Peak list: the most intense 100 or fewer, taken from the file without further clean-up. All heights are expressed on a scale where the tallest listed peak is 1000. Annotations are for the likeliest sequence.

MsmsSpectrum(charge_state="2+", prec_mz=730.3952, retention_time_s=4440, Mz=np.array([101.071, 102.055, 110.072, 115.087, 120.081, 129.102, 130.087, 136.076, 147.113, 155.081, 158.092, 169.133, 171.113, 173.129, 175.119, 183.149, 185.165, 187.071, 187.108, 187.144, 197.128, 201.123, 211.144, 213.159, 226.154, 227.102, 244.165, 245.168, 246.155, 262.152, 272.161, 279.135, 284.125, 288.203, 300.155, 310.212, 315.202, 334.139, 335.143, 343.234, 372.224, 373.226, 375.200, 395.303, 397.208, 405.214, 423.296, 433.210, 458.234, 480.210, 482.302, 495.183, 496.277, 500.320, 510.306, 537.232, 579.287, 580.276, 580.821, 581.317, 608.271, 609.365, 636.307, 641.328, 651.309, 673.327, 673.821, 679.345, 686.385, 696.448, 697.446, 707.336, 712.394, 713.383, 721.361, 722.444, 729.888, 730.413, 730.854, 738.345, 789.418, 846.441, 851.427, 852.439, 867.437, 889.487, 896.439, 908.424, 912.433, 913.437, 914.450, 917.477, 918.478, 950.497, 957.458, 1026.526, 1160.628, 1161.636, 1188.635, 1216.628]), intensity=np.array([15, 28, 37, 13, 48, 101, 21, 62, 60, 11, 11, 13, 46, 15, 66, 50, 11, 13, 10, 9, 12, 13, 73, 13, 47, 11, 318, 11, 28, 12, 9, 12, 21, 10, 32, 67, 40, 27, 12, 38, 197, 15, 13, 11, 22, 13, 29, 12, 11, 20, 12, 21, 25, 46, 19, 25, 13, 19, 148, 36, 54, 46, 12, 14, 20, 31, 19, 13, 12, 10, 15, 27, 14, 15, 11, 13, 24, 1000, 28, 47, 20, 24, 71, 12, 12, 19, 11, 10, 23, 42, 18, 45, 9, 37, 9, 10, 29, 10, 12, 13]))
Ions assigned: 147.113 = y1+; 244.165 = y2+; 315.202 = y3+; 372.224 = y4+; 500.320 = y5+; 651.309 = y6+; 738.345 = y7+; 851.427 = y8+; 950.497 = y9+; 1160.628 = y11+; 580.821 = y11++; 171.113 = b2+; 300.155 = b3+; 397.208 = b4+; 609.365 = b6+; 722.444 = b7+; 1216.628 = b12+; 129.102 = y1-H2O+; 130.087 = y1-NH3+; 226.154 = y2-H2O+; 272.161 = a3+; 1188.635 = a12+; 173.129 = internal LS-CO; 183.149 = internal PL-CO; 185.165 = internal LV-CO; 187.071 = internal GE; 201.123 = internal LS; 211.144 = internal PL; 213.159 = internal LV; 227.102 = internal EP; 284.125 = internal GEP; 310.212 = internal PLV; 423.296 = internal PLVL; 480.210 = internal LSC[+47.9847]K; 102.055 = imm. E; 245.168 = y2+ isotope; 373.226 = y4+ isotope; 581.317 = y11++ isotope; 1161.636 = y11+ isotope
Match: IGEPLVLSC[+47.9847]KGAPK (prob. 90%)
Chemical formula: C63H110N16O21S | Precursor mass error: +0.4 ppm | Cleavages seen: 12 of 13 | Order not fixed by the main ion series: I1-G2

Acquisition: The origin of the sample is Mus musculus. Conditions of this sample: genotype: wild type; material: lung; extract: integral membrane fraction (carbonate-extracted); time: adult. Enzyme used for proteolysis: trypsin.